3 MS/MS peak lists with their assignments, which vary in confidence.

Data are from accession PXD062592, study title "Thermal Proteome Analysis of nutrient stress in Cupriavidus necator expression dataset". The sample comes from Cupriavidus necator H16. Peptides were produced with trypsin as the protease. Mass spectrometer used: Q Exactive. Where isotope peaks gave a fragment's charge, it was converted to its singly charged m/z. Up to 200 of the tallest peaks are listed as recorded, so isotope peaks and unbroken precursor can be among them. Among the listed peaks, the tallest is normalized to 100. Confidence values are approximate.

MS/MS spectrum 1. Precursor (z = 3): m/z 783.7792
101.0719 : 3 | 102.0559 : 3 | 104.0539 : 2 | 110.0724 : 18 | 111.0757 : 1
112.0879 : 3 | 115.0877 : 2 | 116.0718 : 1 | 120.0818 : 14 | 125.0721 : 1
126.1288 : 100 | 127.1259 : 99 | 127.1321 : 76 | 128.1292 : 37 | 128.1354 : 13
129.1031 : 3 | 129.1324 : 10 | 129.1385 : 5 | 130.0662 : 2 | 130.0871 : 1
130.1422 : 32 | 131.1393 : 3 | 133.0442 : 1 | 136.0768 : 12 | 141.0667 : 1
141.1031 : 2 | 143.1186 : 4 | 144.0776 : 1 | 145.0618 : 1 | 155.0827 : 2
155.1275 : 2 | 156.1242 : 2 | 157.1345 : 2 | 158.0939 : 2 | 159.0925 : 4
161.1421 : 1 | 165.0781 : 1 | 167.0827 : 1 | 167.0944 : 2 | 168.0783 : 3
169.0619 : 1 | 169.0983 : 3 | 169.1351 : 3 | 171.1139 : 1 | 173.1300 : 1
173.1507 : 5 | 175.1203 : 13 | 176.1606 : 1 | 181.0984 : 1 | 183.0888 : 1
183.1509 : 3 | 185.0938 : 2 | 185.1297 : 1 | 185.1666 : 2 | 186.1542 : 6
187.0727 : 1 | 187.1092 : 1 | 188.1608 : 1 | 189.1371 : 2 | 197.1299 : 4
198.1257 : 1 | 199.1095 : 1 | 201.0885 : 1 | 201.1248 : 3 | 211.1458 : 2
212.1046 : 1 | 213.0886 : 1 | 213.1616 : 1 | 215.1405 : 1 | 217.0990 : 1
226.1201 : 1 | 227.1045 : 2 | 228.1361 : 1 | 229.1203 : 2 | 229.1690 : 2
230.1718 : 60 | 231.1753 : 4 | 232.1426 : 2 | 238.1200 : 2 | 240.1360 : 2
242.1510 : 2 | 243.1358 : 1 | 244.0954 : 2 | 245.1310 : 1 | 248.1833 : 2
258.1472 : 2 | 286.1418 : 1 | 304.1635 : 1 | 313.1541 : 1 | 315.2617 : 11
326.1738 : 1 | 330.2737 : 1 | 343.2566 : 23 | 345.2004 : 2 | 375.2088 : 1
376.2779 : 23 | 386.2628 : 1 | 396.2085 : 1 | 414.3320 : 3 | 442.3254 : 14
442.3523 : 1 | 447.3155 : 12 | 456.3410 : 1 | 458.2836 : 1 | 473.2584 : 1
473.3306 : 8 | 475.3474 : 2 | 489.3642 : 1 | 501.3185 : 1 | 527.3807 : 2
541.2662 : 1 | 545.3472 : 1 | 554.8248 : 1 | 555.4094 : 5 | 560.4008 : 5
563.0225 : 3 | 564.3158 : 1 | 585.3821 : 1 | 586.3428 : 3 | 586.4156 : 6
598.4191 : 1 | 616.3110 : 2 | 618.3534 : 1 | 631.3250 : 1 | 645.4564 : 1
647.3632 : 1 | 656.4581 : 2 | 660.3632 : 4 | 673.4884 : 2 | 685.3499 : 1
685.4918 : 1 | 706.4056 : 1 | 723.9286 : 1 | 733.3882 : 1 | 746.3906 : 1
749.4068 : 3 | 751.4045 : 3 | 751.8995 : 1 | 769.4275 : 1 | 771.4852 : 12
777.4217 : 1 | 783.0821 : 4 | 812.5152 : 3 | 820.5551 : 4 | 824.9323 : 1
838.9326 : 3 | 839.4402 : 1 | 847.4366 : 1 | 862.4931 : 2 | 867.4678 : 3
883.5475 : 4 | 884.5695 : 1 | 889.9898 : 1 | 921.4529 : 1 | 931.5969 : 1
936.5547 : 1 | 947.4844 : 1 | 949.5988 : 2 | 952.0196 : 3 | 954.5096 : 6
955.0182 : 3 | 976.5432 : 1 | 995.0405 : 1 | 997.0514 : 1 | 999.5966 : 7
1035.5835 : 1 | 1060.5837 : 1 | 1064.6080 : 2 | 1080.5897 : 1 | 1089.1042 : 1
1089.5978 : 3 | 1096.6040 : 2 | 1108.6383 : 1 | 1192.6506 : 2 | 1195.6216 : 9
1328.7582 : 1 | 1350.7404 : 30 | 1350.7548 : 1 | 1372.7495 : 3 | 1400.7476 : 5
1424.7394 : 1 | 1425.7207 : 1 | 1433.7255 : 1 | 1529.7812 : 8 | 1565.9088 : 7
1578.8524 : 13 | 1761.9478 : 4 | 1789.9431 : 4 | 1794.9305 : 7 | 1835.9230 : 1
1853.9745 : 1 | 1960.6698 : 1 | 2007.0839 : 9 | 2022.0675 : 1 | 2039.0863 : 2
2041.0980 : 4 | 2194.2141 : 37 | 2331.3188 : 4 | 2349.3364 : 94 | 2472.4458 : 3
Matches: no peptide assigned

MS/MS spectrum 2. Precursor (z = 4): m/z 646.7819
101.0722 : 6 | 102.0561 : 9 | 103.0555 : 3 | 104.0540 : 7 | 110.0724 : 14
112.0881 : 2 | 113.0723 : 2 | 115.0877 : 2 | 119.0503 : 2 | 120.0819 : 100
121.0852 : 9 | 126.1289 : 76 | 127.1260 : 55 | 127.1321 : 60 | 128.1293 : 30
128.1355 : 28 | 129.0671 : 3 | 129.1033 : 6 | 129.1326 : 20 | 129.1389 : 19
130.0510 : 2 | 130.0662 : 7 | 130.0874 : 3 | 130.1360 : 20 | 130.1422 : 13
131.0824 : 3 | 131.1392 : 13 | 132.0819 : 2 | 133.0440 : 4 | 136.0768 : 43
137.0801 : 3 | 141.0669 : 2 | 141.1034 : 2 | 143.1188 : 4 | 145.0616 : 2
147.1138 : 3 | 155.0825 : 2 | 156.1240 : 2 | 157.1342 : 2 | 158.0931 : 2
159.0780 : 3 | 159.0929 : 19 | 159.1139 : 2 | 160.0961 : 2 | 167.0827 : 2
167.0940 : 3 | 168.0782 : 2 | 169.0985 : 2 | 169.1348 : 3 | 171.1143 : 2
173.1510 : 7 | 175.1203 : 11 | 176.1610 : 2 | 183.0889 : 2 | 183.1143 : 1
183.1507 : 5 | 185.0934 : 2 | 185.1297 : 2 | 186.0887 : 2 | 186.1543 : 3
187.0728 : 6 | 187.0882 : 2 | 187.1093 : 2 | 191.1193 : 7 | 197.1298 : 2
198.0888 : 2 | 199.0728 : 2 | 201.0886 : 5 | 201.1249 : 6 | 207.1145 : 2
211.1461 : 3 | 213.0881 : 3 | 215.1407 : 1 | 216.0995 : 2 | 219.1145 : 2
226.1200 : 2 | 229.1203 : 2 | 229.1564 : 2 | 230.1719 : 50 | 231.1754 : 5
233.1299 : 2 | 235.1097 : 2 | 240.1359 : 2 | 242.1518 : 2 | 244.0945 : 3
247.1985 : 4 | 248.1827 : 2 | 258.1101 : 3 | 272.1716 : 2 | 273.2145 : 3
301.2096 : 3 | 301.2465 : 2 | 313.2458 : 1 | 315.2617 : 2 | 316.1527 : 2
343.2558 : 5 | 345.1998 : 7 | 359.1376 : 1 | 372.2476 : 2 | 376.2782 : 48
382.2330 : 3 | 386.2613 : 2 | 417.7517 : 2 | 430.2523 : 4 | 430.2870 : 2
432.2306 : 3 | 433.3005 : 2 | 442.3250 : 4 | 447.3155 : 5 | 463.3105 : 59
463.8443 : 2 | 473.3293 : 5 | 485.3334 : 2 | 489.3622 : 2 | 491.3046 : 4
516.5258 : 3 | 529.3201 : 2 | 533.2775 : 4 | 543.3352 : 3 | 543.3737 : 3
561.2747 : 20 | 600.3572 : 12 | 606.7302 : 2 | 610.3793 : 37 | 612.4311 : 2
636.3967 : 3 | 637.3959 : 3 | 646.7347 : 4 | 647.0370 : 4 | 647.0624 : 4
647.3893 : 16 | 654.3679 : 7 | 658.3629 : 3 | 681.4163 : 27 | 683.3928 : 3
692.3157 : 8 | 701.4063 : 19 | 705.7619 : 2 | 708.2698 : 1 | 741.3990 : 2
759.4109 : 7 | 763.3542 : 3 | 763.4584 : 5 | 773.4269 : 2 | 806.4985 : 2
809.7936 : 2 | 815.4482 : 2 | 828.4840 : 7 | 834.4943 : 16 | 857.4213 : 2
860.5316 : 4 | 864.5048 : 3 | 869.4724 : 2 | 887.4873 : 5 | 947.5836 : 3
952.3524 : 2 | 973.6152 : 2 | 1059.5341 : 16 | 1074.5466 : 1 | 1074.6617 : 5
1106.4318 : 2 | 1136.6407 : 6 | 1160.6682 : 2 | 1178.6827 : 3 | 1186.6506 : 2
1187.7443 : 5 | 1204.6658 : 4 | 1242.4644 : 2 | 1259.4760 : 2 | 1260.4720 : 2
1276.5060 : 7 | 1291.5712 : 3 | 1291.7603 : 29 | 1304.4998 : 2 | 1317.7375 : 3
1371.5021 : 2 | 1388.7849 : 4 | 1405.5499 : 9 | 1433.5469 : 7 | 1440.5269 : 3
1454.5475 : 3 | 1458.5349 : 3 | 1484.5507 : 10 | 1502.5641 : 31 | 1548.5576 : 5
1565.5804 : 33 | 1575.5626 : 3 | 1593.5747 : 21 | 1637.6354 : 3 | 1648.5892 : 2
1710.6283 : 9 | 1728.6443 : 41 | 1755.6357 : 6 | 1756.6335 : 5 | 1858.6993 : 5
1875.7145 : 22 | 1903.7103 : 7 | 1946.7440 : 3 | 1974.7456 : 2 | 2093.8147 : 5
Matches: {"[+229.1629]-DSEMANSSNTEC[+57.0215]YFAFSK[+229.1629] with a calcium ion in place of two protons (+37.947 Da) (unlocalised)": "fairly high"}
Peak assignments: 376.2782 = y1 +K[+229.1629], 463.3105 = y2 +S, 610.3793 = y3 +F, 681.4163 = y4 +A, 828.4840 = y5 +F, 345.1998 = b1 +[+229.1629]-D, 432.2306 = b2 +S, 561.2747 = b3 +E, 692.3157 = b4 +M, 763.3542 = b5 +A, 1433.5469 = b11, 1593.5747 = b12 +C[+57.0215], 1903.7103 = b14 +YF, 1974.7456 = b15 +A, 1575.5626 = b12-H2O, 533.2775 = a3, 1405.5499 = a11, 1565.5804 = a12, 1875.7145 = a14, 1946.7440 = a15, 158.0931 = int AN-CO, 186.0887 = int AN, 191.1193 = int FA-CO, 198.0888 = int NT-H2O, 207.1145 = int FS-CO, 216.0995 = int NT, 219.1145 = int FA, 235.1097 = int FS, 102.0561 = Imm-E, 104.0540 = Imm-M, 120.0819 = Imm-F, 133.0440 = Imm-C(cam), 136.0768 = Imm-Y, 230.1719 = tag ion, 126.1289 = tag reporter, 127.1260 = tag reporter, 127.1321 = tag reporter, 128.1293 = tag reporter, 128.1355 = tag reporter, 129.1326 = tag reporter, 129.1389 = tag reporter, 130.1360 = tag reporter, 130.1422 = tag reporter, 131.1392 = tag reporter, 121.0852 = Imm-F isotope, 137.0801 = Imm-Y isotope, 231.1754 = tag ion isotope

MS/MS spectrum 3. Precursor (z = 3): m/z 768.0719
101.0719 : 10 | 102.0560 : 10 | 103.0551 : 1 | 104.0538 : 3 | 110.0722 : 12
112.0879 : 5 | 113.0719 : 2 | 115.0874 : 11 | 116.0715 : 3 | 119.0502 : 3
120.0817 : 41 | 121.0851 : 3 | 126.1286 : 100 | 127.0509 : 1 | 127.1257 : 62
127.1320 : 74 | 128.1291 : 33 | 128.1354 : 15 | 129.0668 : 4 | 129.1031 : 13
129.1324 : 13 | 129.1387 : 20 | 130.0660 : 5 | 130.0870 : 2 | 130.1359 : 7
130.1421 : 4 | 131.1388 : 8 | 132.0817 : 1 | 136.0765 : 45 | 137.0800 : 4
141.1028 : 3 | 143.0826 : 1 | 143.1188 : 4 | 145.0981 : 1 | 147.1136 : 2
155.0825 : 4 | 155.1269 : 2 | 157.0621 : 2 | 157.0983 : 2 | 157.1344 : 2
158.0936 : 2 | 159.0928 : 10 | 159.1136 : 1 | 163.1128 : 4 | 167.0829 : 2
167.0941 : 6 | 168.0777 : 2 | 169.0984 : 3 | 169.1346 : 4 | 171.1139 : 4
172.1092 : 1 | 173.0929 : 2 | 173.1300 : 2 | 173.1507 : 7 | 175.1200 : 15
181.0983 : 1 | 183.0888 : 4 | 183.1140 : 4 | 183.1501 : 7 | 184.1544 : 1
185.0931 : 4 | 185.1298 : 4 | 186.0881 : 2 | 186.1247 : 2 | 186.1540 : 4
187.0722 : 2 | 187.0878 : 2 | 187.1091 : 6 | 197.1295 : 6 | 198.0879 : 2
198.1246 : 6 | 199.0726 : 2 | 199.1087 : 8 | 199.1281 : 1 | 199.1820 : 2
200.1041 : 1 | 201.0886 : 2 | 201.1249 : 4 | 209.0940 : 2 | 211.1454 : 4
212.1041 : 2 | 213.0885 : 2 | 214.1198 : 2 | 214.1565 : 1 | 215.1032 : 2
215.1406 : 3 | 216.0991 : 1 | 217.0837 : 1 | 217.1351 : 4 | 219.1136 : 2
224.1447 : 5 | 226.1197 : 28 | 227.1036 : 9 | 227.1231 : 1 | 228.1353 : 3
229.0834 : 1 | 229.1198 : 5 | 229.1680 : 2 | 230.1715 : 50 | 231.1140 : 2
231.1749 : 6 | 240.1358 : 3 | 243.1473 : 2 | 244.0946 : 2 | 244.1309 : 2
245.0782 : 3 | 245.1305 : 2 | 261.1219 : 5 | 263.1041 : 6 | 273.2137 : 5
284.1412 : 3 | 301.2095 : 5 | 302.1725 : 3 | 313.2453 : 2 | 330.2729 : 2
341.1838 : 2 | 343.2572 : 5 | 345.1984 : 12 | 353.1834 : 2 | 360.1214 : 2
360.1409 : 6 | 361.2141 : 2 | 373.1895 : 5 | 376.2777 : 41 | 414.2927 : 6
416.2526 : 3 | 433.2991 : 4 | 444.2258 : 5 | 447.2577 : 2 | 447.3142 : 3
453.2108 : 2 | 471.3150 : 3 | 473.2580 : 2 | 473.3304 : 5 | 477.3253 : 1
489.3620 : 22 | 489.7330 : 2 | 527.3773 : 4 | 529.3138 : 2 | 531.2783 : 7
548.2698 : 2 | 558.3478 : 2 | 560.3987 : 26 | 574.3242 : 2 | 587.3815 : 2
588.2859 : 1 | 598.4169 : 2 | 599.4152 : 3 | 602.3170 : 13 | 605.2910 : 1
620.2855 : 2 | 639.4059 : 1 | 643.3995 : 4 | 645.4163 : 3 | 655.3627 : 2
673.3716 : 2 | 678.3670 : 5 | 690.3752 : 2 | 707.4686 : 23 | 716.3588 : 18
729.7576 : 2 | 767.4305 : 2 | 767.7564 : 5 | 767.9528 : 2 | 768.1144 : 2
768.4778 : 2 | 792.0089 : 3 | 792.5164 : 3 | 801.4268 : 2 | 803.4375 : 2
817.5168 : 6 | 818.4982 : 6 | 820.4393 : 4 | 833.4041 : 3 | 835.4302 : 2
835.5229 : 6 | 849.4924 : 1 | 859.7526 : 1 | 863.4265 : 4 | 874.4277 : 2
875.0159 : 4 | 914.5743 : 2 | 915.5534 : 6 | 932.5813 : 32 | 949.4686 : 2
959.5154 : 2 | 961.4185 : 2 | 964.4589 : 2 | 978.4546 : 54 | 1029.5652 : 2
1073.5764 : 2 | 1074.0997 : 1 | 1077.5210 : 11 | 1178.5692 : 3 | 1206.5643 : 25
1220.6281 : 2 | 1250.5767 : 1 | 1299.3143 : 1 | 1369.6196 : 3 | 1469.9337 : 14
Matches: {"[+229.1629]-DWANFDVEYPQFALK[+229.1629] selected as M+1": "high"}
PTMs: a TMT 6/10/11-plex tag on the N-terminus and a TMT 6/10/11-plex tag on K15
Molecular formula: C104[13C]8H159N21[15N]2O29
Calculated monoisotopic mass: 2300.1883 Da
Peak assignments: 376.2777 = y1 +K[+229.1629], 489.3620 = y2 +L, 560.3987 = y3 +A, 707.4686 = y4 +F, 835.5229 = y5 +Q, 932.5813 = y6 +P, 345.1984 = b1 +[+229.1629]-D, 531.2783 = b2 +W, 602.3170 = b3 +A, 716.3588 = b4 +N, 863.4265 = b5 +F, 978.4546 = b6 +D, 1077.5210 = b7 +V, 1206.5643 = b8 +E, 1369.6196 = b9 +Y, 818.4982 = y5-NH3, 915.5534 = y6-NH3, 961.4185 = b6-NH3, 574.3242 = a3, 835.4302 = a5, 1178.5692 = a8, 157.1344 = int AL-CO, 158.0936 = int AN-CO, 185.1298 = int AL, 186.0881 = int AN, 187.1091 = int DV-CO, 198.1246 = int PQ-CO, 201.1249 = int VE-CO, 215.1032 = int DV, 219.1136 = int FA, 226.1197 = int PQ, 229.1198 = int VE, 261.1219 = int YP, 263.1041 = int FD, 373.1895 = int PQF, 444.2258 = int PQFA, 101.0719 = Imm-Q, 102.0560 = Imm-E, 120.0817 = Imm-F, 136.0765 = Imm-Y, 159.0928 = Imm-W, 230.1715 = tag ion, 126.1286 = tag reporter, 127.1257 = tag reporter, 127.1320 = tag reporter, 128.1291 = tag reporter, 128.1354 = tag reporter, 129.1324 = tag reporter, 129.1387 = tag reporter, 130.1359 = tag reporter, 130.1421 = tag reporter, 131.1388 = tag reporter, 121.0851 = Imm-F isotope, 137.0800 = Imm-Y isotope, 199.1281 = int PQ-CO isotope, 227.1231 = int PQ isotope, 231.1749 = tag ion isotope